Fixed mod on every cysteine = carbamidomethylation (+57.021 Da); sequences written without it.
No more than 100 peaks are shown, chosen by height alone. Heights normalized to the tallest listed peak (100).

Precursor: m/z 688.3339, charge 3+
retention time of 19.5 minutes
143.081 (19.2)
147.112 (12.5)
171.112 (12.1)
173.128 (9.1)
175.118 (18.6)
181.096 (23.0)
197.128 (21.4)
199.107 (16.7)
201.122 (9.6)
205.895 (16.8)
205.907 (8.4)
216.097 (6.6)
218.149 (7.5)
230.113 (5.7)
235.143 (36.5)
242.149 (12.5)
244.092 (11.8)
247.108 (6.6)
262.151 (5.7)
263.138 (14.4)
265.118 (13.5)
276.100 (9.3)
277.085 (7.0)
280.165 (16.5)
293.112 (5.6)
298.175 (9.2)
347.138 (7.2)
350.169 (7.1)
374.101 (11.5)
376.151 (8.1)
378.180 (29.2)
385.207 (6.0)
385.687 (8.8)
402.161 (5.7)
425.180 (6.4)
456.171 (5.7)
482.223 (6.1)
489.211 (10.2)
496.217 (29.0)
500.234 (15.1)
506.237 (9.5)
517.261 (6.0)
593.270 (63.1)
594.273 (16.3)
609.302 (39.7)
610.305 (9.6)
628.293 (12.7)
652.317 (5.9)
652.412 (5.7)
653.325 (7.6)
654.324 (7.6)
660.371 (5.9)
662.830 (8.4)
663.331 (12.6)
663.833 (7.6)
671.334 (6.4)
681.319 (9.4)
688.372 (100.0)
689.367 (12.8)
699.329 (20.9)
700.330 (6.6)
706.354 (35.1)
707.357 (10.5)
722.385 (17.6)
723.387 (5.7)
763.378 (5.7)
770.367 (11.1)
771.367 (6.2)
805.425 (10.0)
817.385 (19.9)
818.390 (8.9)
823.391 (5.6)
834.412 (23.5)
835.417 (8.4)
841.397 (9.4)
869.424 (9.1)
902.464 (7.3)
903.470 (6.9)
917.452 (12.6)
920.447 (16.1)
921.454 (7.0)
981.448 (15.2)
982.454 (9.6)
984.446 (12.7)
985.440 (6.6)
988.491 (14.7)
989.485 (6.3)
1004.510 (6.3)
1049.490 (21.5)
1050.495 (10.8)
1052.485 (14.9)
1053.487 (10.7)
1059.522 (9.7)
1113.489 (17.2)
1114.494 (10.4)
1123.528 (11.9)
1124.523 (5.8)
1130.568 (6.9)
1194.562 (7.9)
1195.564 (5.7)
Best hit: AAVPTVSDQAAAM[Oxidation]QLSQCAK
Posterior probability: 99%
Calculated monoisotopic mass: 2061.9823 Da
Intensity explained: 38%
Bond coverage: 13 of 19
Neutral mass: 2061.980 Da
Annotation: 143.081: b2+ | 147.112: y1+ | 201.122: y2-NH3+ | 218.149: y2+ | 242.149: b3+ | 280.165: int VPT-H2O | 298.175: int VPT | 347.138: int AM[Oxidation]Q | 378.180: y3+ | 385.207: int PTVS | 402.161: int SDQA | 482.223: y8-H2O++ | 489.211: y4-NH3+ | 500.234: int PTVSD | 506.237: y4+ | 593.270: y5+ | 594.273: y5+ M+1 | 628.293: int PTVSDQ | 706.354: y6+ | 707.357: y6+ M+1 | 817.385: y7-NH3+ | 818.390: y7-NH3+ M+1 | 834.412: y7+ | 835.417: y7+ M+1 | 917.452: y8-CH4SO+ | 981.448: y8+ | 982.454: y8+ M+1 | 988.491: y9-CH4SO+ | 1052.485: y9+ | 1053.487: y9+ M+1 | 1059.522: y10-CH4SO+ | 1123.528: y10+ | 1124.523: y10+ M+1 | 1194.562: y11+ | 1195.564: y11+ M+1

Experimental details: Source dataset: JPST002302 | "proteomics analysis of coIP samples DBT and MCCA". Sample origin: Mus musculus. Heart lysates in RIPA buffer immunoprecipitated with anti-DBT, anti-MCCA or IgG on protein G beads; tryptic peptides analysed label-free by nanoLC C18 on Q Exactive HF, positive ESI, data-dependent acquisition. Digestion enzyme: trypsin. The peptide ions were fragmented by HCD.